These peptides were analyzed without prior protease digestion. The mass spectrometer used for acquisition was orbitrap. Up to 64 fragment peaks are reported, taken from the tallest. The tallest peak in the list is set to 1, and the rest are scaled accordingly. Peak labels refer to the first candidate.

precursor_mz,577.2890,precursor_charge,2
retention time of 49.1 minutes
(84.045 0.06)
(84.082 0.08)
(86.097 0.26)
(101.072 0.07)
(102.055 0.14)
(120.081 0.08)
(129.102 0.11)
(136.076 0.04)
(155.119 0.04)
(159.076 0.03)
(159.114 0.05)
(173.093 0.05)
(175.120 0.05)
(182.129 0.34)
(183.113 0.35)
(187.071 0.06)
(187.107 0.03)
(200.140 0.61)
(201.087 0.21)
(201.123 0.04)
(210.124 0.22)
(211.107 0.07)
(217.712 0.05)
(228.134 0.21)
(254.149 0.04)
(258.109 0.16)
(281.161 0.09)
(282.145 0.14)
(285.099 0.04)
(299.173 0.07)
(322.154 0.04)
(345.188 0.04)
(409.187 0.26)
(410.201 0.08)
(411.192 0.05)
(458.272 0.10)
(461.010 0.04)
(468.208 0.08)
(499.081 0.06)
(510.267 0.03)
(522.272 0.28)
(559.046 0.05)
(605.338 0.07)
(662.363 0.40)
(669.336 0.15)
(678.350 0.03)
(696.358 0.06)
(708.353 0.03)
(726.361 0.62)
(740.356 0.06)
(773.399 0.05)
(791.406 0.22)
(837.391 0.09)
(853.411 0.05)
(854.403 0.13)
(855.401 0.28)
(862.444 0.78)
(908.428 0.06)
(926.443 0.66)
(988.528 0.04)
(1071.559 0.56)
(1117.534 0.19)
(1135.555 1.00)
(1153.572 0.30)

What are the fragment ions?
322.154: y2; 409.187: y3; 522.272: y4; 669.336: y5; 726.361: y6; 855.401: y7; 926.443: y8; 228.134: b2; 299.173: b3; 988.528: b9; 345.188: y3-64; 458.272: y4-64; 605.338: y5-64; 662.363: y6-64; 708.353: y6-18; 791.406: y7-64; 837.391: y7-18; 862.444: y8-64; 908.428: y8-18; 210.124: b2-18; 211.107: b2-17; 281.161: b3-18; 282.145: b3-17; 410.201: b4-18; 411.192: b4-17; 468.208: b5-17; 101.072: a1; 200.140: a2; 1153.572: precursor; 159.076: internal-EG-28; 173.093: internal-AE-28; 183.113: internal-IS-18; 187.071: internal-EG; 201.087: internal-AE; 201.123: internal-IS; 258.109: internal-AEG; 84.045: imm. E-18; 86.097: imm. L/I; 102.055: imm. E; 120.081: imm. F

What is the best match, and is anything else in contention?
QVAEGFISRM(ox)
How sure: 99%
Runners-up: none

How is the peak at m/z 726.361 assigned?
m/z: 726.361 | Ion: y6 | Description: the last 6 residues (GFISRM), charge 1+

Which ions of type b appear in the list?
b2, b3 and b9.

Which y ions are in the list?
y2, y3, y4, y5, y6, y7 and y8.